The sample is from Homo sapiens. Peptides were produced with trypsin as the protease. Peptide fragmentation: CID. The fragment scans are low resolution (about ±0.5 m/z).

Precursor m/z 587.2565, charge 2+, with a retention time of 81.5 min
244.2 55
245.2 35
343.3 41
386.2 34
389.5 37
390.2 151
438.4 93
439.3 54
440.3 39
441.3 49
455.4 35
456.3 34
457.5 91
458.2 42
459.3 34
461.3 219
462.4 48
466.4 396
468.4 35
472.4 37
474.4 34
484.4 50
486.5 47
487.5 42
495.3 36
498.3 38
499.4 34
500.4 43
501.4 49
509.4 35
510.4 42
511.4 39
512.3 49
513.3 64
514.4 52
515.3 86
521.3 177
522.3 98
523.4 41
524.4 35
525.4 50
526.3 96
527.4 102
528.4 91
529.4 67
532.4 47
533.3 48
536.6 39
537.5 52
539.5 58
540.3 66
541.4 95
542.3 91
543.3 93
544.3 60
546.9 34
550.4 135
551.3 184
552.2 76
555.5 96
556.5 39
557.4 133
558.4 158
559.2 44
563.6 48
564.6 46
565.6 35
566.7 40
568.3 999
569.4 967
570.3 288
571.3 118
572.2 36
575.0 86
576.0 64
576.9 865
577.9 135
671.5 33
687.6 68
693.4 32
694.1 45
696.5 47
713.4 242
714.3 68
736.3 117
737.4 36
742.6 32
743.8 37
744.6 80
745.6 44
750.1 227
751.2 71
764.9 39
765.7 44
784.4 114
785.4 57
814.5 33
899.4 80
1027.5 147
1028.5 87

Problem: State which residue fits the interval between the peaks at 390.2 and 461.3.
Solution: Delta = 71.1; match: alanine (A) (residue mass 71.0).

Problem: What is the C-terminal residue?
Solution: Lysine, written K.

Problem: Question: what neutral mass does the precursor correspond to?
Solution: 1172.498 Da = 2 × (m/z − 1.00728).

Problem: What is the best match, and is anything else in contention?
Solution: {"(-17.03)-QMFAQM(+15.99)YQK": "almost certain, 99%"}

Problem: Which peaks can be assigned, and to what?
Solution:
- 438.4: y3
- 713.4: y5
- 784.4: y6
- 466.4: y7 2+
- 390.2: b3
- 461.3: b4
- 736.3: b6
- 899.4: b7
- 1027.5: b8
- 568.3: y4-NH3
- 462.4: b4 isotope
- 714.3: y5 isotope
- 737.4: b6 isotope
- 785.4: y6 isotope
- 1028.5: b8 isotope

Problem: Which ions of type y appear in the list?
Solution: y3, y5, y6 and y7.